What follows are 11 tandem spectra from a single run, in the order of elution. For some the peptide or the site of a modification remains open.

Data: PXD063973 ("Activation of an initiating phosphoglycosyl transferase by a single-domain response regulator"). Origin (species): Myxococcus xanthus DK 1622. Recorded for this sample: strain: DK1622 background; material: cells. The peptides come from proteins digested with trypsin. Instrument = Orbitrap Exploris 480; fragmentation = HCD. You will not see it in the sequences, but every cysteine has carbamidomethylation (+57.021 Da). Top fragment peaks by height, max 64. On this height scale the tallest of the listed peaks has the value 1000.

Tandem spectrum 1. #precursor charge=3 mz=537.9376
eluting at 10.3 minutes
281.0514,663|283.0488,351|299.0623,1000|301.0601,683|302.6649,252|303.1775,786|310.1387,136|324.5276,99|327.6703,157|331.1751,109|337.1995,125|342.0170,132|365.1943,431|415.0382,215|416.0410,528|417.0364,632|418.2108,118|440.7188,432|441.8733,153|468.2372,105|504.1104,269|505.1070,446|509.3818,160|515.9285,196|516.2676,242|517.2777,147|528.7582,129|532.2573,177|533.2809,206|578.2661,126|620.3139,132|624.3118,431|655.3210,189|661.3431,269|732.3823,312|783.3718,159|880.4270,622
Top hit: HAGVPAAGAPEHVDQR
Assignment confidence: very strong
Protein match: Methylenetetrahydrofolate--tRNA-(uracil-5-)-methyltransferase TrmFO (trmFO, Q9S449)
Measured neutral mass: 1610.791 Da
Annotated peaks: 303.1775 is y2, 418.2108 is y3, 517.2777 is y4, 327.6703 is y5++, 783.3718 is y6, 880.4270 is y7, 440.7188 is y7++, 624.3118 is y12++, 365.1943 is b4, 533.2809 is b6, 302.6649 is b7++, 661.3431 is b8, 331.1751 is b8++, 732.3823 is b9, 655.3210 is b14++, 337.1995 is a4, 532.2573 is precursor-NH3+++

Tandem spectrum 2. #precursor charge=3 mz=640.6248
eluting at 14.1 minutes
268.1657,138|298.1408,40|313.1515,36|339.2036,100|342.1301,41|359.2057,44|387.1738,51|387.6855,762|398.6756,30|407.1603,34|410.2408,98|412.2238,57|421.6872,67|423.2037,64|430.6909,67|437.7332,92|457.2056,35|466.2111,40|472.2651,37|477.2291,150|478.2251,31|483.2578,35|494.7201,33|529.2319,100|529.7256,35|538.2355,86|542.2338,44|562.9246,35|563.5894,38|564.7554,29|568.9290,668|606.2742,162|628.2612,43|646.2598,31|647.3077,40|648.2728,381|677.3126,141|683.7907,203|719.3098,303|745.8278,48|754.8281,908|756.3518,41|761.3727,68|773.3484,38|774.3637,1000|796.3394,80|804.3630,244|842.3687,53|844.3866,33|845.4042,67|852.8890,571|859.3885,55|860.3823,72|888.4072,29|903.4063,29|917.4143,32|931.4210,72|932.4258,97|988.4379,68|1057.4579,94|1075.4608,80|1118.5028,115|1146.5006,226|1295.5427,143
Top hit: SGAPVAAAPDESAPAEGGSEK, carrying a sodium ion in place of a proton (+21.982 Da) at an undetermined site
Assignment confidence: strong
Protein match: Protein RecA (recA, Q1DCH8)
Measured neutral mass: 1918.853 Da
Annotated peaks: 477.2291 is y5, 606.2742 is y6, 677.3126 is y7, 774.3637 is y8, 387.6855 is y8++, 845.4042 is y9, 423.2037 is y9++, 932.4258 is y10, 542.2338 is y11++, 1295.5427 is y13, 648.2728 is y13++, 683.7907 is y14++, 719.3098 is y15++, 754.8281 is y16++, 804.3630 is y17++, 852.8890 is y18++, 568.9290 is y18+++, 888.4072 is y19++, 313.1515 is b4, 412.2238 is b5, 483.2578 is b6, 988.4379 is b11, 1075.4608 is b12, 1146.5006 is b13, 756.3518 is y8-H2O, 745.8278 is y16-H2O++, 1057.4579 is b12-H2O, 1118.5028 is a13, 268.1657 is internal APV, 298.1408 is internal PAE, 339.2036 is internal APVA, 410.2408 is internal PVAAA

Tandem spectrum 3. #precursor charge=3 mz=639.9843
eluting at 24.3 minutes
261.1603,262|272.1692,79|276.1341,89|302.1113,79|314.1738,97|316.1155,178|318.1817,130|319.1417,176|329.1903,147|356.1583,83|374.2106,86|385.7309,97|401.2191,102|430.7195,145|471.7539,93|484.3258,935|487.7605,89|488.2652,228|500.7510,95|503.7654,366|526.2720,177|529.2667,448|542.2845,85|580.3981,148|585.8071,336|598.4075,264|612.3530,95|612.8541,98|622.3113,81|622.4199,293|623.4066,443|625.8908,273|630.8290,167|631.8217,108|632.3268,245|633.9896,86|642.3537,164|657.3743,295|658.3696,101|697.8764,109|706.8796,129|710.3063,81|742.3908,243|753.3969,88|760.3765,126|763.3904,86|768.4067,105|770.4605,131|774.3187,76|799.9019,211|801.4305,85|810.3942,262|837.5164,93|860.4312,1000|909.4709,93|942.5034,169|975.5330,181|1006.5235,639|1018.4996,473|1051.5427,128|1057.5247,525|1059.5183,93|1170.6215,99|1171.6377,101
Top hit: NGFDAELLN(deam)GDLPQKER picked at isotope +1
Assignment confidence: very weak
Measured neutral mass: 1916.931 Da (M+1 peak)
Annotated peaks: 657.3743 is y5, 329.1903 is y5++, 770.4605 is y6, 385.7309 is y6++, 942.5034 is y8, 471.7539 is y8++, 1057.5247 is y9, 529.2667 is y9++, 1170.6215 is y10, 585.8071 is y10++, 642.3537 is y11++, 706.8796 is y12++, 742.3908 is y13++, 799.9019 is y14++, 319.1417 is b3, 860.4312 is b8, 697.8764 is y12-H2O++, 302.1113 is b3-NH3, 314.1738 is internal AEL, 316.1155 is internal DAE

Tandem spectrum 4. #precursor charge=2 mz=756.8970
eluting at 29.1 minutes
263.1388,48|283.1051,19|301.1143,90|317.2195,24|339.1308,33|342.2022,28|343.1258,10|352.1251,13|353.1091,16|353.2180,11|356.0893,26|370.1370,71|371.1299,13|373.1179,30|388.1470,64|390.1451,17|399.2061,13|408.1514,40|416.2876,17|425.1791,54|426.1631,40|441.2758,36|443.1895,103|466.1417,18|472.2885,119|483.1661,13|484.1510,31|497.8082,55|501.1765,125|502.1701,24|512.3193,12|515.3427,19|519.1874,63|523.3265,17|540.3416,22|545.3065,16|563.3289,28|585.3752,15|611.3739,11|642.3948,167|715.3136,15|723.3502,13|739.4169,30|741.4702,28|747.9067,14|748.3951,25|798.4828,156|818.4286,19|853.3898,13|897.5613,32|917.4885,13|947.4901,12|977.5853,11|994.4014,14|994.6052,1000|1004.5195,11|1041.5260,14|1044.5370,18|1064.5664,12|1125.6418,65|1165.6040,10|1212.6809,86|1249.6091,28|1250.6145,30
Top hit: N(deam)GQSMPVGVGLPTVR
Assignment confidence: very strong
Protein match: TldD protein (tldD, Q1D9D5)
Measured neutral mass: 1511.779 Da
Annotated peaks: 472.2885 is y4, 585.3752 is y5, 642.3948 is y6, 741.4702 is y7, 798.4828 is y8, 897.5613 is y9, 994.6052 is y10, 497.8082 is y10++, 1125.6418 is y11, 563.3289 is y11++, 1212.6809 is y12, 301.1143 is b3, 388.1470 is b4, 519.1874 is b5, 715.3136 is b7, 977.5853 is y10-NH3, 283.1051 is b3-H2O, 370.1370 is b4-H2O, 501.1765 is b5-H2O, 502.1701 is b5-NH3, 853.3898 is b9-H2O, 748.3951 is precursor-NH3++, 353.2180 is internal PVGV, 523.3265 is internal PVGVGL

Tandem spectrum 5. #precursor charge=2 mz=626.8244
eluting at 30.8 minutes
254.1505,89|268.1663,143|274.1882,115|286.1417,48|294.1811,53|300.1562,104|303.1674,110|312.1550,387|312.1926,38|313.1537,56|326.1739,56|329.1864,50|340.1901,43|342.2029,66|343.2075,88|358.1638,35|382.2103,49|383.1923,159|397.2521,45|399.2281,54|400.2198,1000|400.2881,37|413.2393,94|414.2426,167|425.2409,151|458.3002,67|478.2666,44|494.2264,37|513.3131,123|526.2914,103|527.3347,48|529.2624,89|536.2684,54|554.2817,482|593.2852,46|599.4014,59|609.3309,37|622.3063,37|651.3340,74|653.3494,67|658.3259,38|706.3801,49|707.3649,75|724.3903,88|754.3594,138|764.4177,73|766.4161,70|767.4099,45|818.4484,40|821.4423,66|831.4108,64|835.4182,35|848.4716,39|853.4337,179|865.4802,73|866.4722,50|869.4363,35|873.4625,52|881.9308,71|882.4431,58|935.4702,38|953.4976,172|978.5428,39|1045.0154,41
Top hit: EAVPVDLEPLGN
Assignment confidence: strong
Protein match: Biotin/lipoic acid binding domain protein (MXAN_1110, Q1DDA3)
Measured neutral mass: 1251.634 Da
Annotated peaks: 303.1674 is y3, 400.2198 is y4, 529.2624 is y5, 953.4976 is y9, 300.1562 is b3, 724.3903 is b7, 853.4337 is b8, 286.1417 is y3-NH3, 382.2103 is y4-H2O, 383.1923 is y4-NH3, 478.2666 is b5-H2O, 706.3801 is b7-H2O, 835.4182 is b8-H2O, 268.1663 is internal AVP, 312.1550 is internal PVD, 340.1901 is internal LEP, 358.1638 is internal DLE, 425.2409 is internal PVDL, 554.2817 is internal PVDLE, 651.3340 is internal PVDLEP

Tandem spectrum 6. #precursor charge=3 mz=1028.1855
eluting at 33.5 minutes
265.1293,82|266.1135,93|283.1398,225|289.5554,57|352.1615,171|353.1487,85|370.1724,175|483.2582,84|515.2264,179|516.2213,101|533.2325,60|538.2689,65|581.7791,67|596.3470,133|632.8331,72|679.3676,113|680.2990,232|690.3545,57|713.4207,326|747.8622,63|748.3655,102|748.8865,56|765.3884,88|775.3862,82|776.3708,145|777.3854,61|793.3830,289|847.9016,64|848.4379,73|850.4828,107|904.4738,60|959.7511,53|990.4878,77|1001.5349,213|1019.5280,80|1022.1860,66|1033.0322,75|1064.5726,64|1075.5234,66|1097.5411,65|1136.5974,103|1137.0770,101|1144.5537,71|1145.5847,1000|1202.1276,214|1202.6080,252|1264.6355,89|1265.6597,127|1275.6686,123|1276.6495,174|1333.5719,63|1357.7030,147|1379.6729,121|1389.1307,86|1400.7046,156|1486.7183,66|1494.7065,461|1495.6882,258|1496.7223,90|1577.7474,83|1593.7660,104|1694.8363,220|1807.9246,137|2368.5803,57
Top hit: NPASYFLPQGSIITVN(deam)DGDEIHPGEVIAK
Assignment confidence: very strong
Protein match: DNA-directed RNA polymerase subunit beta' (rpoC, Q1D7U2)
Measured neutral mass: 3081.535 Da
Annotated peaks: 713.4207 is y7, 850.4828 is y8, 1264.6355 is y12, 632.8331 is y12++, 1379.6729 is y13, 690.3545 is y13++, 1494.7065 is y14, 747.8622 is y14++, 1593.7660 is y15, 1694.8363 is y16, 847.9016 is y16++, 1807.9246 is y17, 904.4738 is y17++, 1033.0322 is y20++, 1145.5847 is y22++, 1202.1276 is y23++, 1275.6686 is y24++, 1400.7046 is y26++, 283.1398 is b3, 370.1724 is b4, 533.2325 is b5, 680.2990 is b6, 793.3830 is b7, 1075.5234 is b10, 1136.5974 is y22-H2O++, 1137.0770 is y22-NH3++, 265.1293 is b3-H2O, 266.1135 is b3-NH3, 352.1615 is b4-H2O, 353.1487 is b4-NH3, 515.2264 is b5-H2O, 775.3862 is b7-H2O, 776.3708 is b7-NH3, 1144.5537 is b11-H2O, 1022.1860 is precursor-H2O+++, 483.2582 is internal PQGSI, 748.3655 is y14++ iso1

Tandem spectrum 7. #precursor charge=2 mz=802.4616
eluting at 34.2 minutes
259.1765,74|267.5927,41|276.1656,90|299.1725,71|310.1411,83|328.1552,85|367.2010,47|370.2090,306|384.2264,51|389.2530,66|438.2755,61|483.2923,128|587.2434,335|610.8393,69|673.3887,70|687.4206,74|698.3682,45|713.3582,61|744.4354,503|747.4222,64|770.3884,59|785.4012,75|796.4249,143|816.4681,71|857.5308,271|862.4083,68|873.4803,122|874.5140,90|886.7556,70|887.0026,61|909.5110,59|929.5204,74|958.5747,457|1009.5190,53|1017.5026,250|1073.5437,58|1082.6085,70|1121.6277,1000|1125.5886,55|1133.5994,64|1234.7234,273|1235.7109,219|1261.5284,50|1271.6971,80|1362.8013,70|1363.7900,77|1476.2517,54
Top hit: AAVQIYTLGNALLTR
Assignment confidence: very strong
Protein match: Tetratricopeptide repeat protein (MXAN_3218, Q1D7F6)
Measured neutral mass: 1602.909 Da
Annotated peaks: 276.1656 is y2, 389.2530 is y3, 687.4206 is y6, 744.4354 is y7, 857.5308 is y8, 958.5747 is y9, 1121.6277 is y10, 1234.7234 is y11, 370.2090 is b4, 483.2923 is b5, 673.3887 is y12-NH3++, 299.1725 is internal AVQ

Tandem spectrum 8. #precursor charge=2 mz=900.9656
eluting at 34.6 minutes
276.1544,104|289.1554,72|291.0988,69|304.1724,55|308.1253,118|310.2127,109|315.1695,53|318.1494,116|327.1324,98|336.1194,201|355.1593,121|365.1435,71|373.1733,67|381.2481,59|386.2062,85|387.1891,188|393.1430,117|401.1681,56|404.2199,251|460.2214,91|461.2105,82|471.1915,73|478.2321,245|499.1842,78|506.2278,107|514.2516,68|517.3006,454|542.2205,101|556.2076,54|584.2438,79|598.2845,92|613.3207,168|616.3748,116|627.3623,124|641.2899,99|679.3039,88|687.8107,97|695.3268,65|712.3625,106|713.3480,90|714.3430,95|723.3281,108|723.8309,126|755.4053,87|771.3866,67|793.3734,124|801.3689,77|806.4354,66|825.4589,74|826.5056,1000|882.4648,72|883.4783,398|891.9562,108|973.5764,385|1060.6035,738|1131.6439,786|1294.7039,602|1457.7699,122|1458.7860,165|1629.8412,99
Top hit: GLN(deam)GYYASFPLVIQEK picked at isotope +1
Assignment confidence: strong
Protein match: Deoxynucleoside kinase family protein (MXAN_2591, Q1D963)
Measured neutral mass: 1799.917 Da (M+1 peak)
Annotated peaks: 276.1544 is y2, 404.2199 is y3, 517.3006 is y4, 616.3748 is y5, 826.5056 is y7, 973.5764 is y8, 1060.6035 is y9, 1131.6439 is y10, 1294.7039 is y11, 1457.7699 is y12, 1629.8412 is y14, 506.2278 is b5, 386.2062 is y3-H2O, 387.1891 is y3-NH3, 478.2321 is a5, 891.9562 is precursor-NH3++, 310.2127 is internal PLV, 327.1324 is internal YY, 336.1194 is internal N(deam)GY, 499.1842 is internal N(deam)GYY

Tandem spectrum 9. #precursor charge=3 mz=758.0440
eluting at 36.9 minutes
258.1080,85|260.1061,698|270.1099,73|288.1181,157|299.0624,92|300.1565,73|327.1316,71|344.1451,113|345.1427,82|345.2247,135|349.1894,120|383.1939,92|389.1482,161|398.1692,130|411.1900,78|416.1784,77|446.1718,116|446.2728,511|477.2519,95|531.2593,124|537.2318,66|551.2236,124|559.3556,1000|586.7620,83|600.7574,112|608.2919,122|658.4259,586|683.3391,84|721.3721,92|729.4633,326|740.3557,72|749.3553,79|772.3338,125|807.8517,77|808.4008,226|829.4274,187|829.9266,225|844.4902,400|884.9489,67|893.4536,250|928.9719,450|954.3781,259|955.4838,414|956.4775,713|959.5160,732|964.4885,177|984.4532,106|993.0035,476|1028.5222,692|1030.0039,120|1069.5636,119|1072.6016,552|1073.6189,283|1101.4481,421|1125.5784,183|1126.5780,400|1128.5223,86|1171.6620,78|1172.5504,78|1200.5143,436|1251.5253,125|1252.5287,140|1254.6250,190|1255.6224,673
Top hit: SEAGAAQSTEFVLDDAVITLGR with a sodium ion in place of a proton (+21.982 Da); the site is not settled
Assignment confidence: strong
Protein match: FHA domain protein (MXAN_2464, Q1D9I9)
Measured neutral mass: 2271.110 Da
Annotated peaks: 345.2247 is y3, 446.2728 is y4, 559.3556 is y5, 658.4259 is y6, 729.4633 is y7, 844.4902 is y8, 959.5160 is y9, 1072.6016 is y10, 1171.6620 is y11, 829.4274 is y15++, 893.4536 is y16++, 928.9719 is y17++, 964.4885 is y18++, 993.0035 is y19++, 1028.5222 is y20++, 288.1181 is b3, 345.1427 is b4, 416.1784 is b5, 954.3781 is b10, 1101.4481 is b11, 1200.5143 is b12, 884.9489 is y16-NH3++, 955.4838 is y18-H2O++, 270.1099 is b3-H2O, 327.1316 is b4-H2O, 398.1692 is b5-H2O, 258.1080 is internal EAG, 344.1451 is internal LDD, 829.9266 is y15++ iso1

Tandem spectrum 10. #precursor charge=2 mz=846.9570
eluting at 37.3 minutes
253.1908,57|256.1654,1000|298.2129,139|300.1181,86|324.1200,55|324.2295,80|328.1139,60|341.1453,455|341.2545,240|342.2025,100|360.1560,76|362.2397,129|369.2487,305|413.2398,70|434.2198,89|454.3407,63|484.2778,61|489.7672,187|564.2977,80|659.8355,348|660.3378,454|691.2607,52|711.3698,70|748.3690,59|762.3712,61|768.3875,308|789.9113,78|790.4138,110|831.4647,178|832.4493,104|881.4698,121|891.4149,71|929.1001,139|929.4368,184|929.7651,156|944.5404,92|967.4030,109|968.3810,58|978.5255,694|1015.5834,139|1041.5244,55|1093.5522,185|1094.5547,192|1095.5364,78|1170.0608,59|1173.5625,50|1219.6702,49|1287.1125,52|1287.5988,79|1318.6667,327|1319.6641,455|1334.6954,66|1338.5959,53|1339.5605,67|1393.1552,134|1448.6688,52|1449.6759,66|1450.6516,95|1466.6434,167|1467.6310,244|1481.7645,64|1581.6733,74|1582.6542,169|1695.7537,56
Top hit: LPFDGFAIGGLAVGETK picked at isotope +1
Assignment confidence: strong
Protein match: Queuine tRNA-ribosyltransferase (tgt, Q1D3M0)
Measured neutral mass: 1691.899 Da (M+1 peak)
Annotated peaks: 434.2198 is y4, 831.4647 is y9, 944.5404 is y10, 1015.5834 is y11, 1219.6702 is y13, 1334.6954 is y14, 1481.7645 is y15, 789.9113 is y16++, 748.3690 is b7, 790.4138 is y16++ iso1

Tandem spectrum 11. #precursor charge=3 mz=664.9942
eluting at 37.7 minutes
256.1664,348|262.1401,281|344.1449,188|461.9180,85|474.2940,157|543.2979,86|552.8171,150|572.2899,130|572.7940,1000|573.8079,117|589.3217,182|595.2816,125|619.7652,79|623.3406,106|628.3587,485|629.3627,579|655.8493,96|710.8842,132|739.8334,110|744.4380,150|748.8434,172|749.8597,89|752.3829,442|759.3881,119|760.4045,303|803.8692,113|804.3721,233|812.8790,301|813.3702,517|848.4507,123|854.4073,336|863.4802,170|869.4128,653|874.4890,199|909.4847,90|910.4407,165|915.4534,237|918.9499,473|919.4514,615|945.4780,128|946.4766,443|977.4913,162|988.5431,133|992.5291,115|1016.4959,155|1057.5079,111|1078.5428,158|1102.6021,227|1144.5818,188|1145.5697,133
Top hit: GVVLQDTLETYYDLVDK + a sodium ion in place of a proton (+21.982 Da) (site open)
Assignment confidence: strong
Protein match: 4-hydroxyphenylpyruvate dioxygenase (hppD, Q1D8M0)
Measured neutral mass: 1991.961 Da
Annotated peaks: 262.1401 is y2, 474.2940 is y4, 589.3217 is y5, 752.3829 is y6, 915.4534 is y7, 1016.4959 is y8, 748.8434 is y12++, 812.8790 is y13++, 869.4128 is y14++, 918.9499 is y15++, 256.1664 is b3, 848.4507 is b8, 977.4913 is b9, 1078.5428 is b10, 572.2899 is y5-NH3, 739.8334 is y12-H2O++, 803.8692 is y13-H2O++, 910.4407 is y15-NH3++, 919.4514 is y15++ iso1